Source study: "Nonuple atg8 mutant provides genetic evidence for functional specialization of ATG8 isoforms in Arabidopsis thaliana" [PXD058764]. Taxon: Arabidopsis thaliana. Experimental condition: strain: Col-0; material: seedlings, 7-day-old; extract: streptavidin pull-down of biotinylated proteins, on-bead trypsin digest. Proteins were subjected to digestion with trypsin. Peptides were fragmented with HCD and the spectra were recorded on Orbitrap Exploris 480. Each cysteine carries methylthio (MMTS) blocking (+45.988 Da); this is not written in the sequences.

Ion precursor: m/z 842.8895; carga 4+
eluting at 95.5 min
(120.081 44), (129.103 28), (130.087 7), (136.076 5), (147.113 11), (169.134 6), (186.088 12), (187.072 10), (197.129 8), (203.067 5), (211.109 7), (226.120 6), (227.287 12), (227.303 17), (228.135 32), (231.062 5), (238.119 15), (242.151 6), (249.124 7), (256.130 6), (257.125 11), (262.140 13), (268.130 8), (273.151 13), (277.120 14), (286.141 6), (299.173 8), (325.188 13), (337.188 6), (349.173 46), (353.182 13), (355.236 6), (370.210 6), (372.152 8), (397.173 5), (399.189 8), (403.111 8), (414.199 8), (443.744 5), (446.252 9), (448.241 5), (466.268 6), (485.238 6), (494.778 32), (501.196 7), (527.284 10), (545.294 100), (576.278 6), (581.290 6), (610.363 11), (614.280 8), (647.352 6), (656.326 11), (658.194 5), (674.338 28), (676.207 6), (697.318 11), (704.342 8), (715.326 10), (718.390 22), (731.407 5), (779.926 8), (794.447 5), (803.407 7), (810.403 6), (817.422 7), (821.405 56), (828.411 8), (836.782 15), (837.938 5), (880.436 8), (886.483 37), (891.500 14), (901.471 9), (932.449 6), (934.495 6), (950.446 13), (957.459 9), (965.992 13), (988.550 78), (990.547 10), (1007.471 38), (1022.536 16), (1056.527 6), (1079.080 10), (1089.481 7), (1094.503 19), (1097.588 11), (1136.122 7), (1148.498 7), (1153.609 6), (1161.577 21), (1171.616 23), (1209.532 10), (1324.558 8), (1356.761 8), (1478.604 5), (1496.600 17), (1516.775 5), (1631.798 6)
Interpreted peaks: {"147.113": "y1", "262.140": "y2", "349.173": "y3", "448.241": "y4", "545.294": "y5", "273.151": "y5^2", "674.338": "y6", "821.405": "y7", "950.446": "y8", "1007.471": "y9", "1094.503": "y10", "1209.532": "y11", "1324.558": "y12", "1496.600": "y14", "228.135": "b2", "299.173": "b3", "414.199": "b4", "485.238": "b5", "614.280": "b6", "715.326": "b7", "828.411": "b8", "957.459": "b9", "1056.527": "b10", "1516.775": "b14", "1631.798": "b15", "880.436": "b16^2", "129.103": "y1-H2O", "130.087": "y1-NH3", "527.284": "y5-H2O", "656.326": "y6-H2O", "1478.604": "y14-H2O", "1148.498": "y21-NH3^2", "211.109": "b2-NH3", "397.173": "b4-NH3", "697.318": "b7-H2O", "810.403": "b8-H2O", "169.134": "internal PV-CO", "186.088": "internal NA", "187.072": "internal AD", "197.129": "internal PV", "203.067": "internal DS", "231.062": "internal DD", "242.151": "internal QI", "249.124": "internal EF-CO", "277.120": "internal EF", "286.141": "internal IGD", "372.152": "internal NADA", "399.189": "internal PVSD", "403.111": "internal GDDD", "120.081": "Imm-F"}
Proposed peptides: {"INADAETLEVANKFDQIGDDDSGEFEPVSDK": "very high"}
Mods: none
Chemical formula: C143H218N36O58
Monoisotopic mass: 3367.5216 Da
Error: +2.2 ppm
Bond coverage: 25 of 30
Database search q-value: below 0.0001
Measured neutral mass: 3367.529 Da